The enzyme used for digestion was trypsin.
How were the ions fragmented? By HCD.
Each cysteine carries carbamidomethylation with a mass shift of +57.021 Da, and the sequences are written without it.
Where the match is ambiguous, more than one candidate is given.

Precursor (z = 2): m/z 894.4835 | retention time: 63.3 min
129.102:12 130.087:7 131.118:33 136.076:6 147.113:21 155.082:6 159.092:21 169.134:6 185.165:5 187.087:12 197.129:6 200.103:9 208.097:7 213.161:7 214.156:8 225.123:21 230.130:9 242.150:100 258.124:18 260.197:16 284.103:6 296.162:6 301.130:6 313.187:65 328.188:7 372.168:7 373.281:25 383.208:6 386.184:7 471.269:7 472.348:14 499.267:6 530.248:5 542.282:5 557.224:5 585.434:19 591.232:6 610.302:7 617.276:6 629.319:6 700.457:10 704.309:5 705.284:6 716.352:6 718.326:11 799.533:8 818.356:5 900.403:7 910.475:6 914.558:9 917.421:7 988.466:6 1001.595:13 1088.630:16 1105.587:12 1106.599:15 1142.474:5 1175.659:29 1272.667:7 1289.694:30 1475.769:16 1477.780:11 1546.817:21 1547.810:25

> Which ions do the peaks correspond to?
- y1, 147.113
- y2, 260.197
- y3, 373.281
- y4, 472.348
- y5, 585.434
- y6, 700.457
- y7, 799.533
- y8, 914.558
- y9, 1001.595
- y10, 1088.630
- y11, 1175.659
- y12, 1289.694
- y13, 1475.769
- y14, 1546.817
- b2, 242.150
- b3, 313.187
- b4, 499.267
- y1-H2O, 129.102
- y1-NH3, 130.087
- y12-NH3, 1272.667
- b2-NH3, 225.123
- b3-NH3, 296.162
- a2, 214.156
- a4, 471.269
- internal-LV-CO, 185.165
- internal-QA, 200.103
- internal-LV, 213.161
- internal-AW-CO, 230.130
- internal-AW, 258.124
- internal-WN, 301.130
- internal-VDL, 328.188
- internal-AWN, 372.168
- internal-QAW, 386.184
- imm W, 159.092
- y14 isotope, 1547.810

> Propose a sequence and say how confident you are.
LQAWNSSSDVDLVILK (confidence 0.99)

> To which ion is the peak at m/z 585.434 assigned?
The ion at m/z 585.434 is y5, corresponding to the last 5 residues (LVILK), charge 1+.